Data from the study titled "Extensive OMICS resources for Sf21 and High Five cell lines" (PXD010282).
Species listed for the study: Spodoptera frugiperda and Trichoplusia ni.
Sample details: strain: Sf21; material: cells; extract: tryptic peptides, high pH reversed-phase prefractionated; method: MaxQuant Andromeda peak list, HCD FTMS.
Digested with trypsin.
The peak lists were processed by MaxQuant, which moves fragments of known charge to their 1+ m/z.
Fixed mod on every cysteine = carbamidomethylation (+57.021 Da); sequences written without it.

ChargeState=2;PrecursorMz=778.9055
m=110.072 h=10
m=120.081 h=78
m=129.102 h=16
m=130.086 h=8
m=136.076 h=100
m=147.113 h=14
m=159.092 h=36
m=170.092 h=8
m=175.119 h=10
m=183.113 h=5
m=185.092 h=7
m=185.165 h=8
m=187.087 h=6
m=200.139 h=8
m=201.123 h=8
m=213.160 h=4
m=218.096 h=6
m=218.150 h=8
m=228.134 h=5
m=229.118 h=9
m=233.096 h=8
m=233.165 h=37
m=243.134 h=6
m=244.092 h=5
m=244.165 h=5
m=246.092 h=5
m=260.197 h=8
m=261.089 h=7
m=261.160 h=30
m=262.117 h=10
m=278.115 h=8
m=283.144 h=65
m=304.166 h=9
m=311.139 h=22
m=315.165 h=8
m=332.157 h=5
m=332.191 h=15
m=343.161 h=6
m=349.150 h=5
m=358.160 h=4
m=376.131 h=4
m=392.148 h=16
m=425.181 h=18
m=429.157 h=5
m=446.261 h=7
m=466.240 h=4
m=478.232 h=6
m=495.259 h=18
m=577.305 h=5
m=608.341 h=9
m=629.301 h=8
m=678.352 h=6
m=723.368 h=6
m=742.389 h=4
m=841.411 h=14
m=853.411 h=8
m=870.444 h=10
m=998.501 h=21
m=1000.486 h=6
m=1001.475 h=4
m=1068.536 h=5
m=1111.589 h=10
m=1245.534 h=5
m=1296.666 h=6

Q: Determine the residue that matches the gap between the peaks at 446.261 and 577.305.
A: It works out to 131.044, which fits methionine (M) (residue mass 131.040).

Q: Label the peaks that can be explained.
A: 147.113 [y(1)]; 260.197 [y(2)]; 446.261 [y(4)]; 577.305 [y(5)]; 678.352 [y(6)]; 841.411 [y(7)]; 1068.536 [y(9)]; 1296.666 [y(11)]; 261.160 [b(2)]; 129.102 [y(1)-H2O]; 130.086 [y(1)-NH3]; 233.165 [a(2)]; 343.161 [int(VEN)]; 120.081 [Imm-F]; 136.076 [Imm-Y]

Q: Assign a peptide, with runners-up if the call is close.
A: FLVENIYTMGELK
Est. probability: 0.99

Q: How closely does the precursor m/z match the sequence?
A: The computed m/z is 778.9051; the error is therefore +0.5 ppm.

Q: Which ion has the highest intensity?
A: The ion at m/z 136.076 is Imm-Y, corresponding to the immonium ion of tyrosine.